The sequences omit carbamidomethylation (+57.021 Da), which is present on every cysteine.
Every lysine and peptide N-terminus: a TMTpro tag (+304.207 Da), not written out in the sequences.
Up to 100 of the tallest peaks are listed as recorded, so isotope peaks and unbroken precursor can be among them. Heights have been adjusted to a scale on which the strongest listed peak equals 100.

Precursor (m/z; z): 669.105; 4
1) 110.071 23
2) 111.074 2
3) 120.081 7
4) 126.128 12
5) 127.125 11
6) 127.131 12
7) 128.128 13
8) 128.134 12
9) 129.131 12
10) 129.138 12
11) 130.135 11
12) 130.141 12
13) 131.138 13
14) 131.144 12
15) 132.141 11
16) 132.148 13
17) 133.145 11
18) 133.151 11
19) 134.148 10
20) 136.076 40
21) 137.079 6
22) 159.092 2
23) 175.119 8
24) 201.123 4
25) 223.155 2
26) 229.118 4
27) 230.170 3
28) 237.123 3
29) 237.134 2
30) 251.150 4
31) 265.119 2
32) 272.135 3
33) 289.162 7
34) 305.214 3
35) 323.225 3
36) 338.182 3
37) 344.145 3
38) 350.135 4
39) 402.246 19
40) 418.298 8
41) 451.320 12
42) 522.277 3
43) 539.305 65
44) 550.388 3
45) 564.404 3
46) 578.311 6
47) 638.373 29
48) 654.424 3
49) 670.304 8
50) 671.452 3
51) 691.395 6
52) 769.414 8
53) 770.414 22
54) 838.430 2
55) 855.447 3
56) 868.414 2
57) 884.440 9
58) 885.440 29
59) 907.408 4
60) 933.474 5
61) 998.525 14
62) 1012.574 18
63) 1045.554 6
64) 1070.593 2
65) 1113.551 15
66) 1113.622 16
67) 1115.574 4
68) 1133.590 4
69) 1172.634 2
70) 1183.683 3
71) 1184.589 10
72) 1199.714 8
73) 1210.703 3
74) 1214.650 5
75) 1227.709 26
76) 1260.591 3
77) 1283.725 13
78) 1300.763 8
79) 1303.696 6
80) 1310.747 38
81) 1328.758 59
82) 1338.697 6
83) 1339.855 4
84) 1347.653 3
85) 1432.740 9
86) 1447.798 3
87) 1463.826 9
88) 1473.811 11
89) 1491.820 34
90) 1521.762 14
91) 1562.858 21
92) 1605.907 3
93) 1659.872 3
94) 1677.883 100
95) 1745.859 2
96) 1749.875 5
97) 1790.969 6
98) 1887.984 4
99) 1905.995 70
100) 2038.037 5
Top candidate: LPRPEDTLTYADLDMVHLNR - 0.99
Modified residues: only the fixed ones
Formula: C111[13C]7H190N30[15N]2O36S
Calculated monoisotopic mass: 2672.3917 Da
Intensity explained: 40%
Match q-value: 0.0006
Matched peaks: 175.119 is y1, 289.162 is y2, 402.246 is y3, 539.305 is y4, 638.373 is y5, 769.414 is y6, 884.440 is y7, 418.298 is b1, 671.452 is b3, 1012.574 is b6, 1113.622 is b7, 272.135 is y2-NH3, 522.277 is y4-NH3, 654.424 is b3-NH3, 344.145 is internal DLD, 350.135 is internal YAD, 110.071 is immonium H, 136.076 is immonium Y, 305.214 is cleaved tag, 126.128 is reporter ion, 127.125 is reporter ion, 127.131 is reporter ion, 128.128 is reporter ion, 128.134 is reporter ion, 129.131 is reporter ion, 129.138 is reporter ion, 130.135 is reporter ion, 130.141 is reporter ion, 131.138 is reporter ion, 131.144 is reporter ion, 132.141 is reporter ion, 132.148 is reporter ion, 133.145 is reporter ion, 133.151 is reporter ion, 134.148 is reporter ion, 111.074 is immonium H isotope, 137.079 is immonium Y isotope

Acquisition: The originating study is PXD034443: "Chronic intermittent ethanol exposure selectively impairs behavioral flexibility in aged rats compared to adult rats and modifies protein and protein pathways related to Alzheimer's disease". Source organism: Rattus norvegicus. Conditions of this sample: material: hippocampus; time: young adult (8 weeks old at start); tmt mix: ethanol gavage and water gavage rats; fraction: 24. Protein digestion was performed with trypsin. Acquired on Q Exactive HF.